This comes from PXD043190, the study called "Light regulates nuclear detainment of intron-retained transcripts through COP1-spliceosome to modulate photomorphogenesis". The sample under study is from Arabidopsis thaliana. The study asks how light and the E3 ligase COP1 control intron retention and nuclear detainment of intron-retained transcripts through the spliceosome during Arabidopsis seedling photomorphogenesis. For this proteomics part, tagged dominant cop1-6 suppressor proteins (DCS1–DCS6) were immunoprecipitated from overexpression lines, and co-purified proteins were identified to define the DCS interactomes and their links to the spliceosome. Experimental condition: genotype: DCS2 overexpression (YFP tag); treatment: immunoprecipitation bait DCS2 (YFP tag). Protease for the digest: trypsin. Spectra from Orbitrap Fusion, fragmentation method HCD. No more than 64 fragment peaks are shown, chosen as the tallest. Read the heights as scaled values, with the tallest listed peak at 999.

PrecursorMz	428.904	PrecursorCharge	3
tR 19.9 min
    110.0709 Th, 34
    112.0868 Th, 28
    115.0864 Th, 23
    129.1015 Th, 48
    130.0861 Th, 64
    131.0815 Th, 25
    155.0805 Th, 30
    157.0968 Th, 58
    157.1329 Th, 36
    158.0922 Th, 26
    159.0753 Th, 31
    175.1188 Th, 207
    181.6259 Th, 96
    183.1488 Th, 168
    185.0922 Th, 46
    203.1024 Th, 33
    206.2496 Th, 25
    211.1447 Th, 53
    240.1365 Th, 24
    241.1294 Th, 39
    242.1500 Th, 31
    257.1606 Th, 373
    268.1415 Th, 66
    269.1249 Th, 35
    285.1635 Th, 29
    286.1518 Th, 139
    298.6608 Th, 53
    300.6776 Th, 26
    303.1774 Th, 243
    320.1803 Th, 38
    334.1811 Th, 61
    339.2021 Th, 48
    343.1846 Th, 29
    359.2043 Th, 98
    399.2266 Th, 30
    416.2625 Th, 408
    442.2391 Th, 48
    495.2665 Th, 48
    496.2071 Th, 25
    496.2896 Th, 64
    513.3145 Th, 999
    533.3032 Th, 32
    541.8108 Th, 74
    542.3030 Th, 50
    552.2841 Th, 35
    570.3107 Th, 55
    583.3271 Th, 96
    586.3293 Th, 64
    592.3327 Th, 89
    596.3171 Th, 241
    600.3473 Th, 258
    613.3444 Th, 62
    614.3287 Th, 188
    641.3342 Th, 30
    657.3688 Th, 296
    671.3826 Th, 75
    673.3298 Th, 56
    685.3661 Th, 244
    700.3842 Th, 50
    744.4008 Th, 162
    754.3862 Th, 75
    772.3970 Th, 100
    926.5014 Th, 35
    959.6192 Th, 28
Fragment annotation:
175.1188  y1
303.1774  y2
416.2625  y3
513.3145  y4
257.1606  y4^2
600.3473  y5
300.6776  y5^2
671.3826  y6
926.5014  y9
541.8108  y10^2
592.3327  y11^2
203.1024  b2
359.2043  b3
614.3287  b6
685.3661  b7
343.1846  b7^2
772.3970  b8
158.0922  y1-17
286.1518  y2-17
496.2896  y4-17
583.3271  y5-17
185.0922  b2-18
495.2665  b5-18
596.3171  b6-18
298.6608  b6-18^2
334.1811  b7-18^2
754.3862  b8-18
586.3293  a6
657.3688  a7
744.4008  a8
131.0815  int. GT-28
155.0805  int. PG
159.0753  int. GT
183.1488  int. PI-28
211.1447  int. PI
242.1500  int. IQ
339.2021  int. PIQ
112.0868  R-17 immonium
What it could be: {"TTRPGTASPIQR": 0.99}
PTMs: none
Share of listed intensity explained: 82%
Specificity: one end was not made by the enzyme
Order not shown by the fragments: P4-T6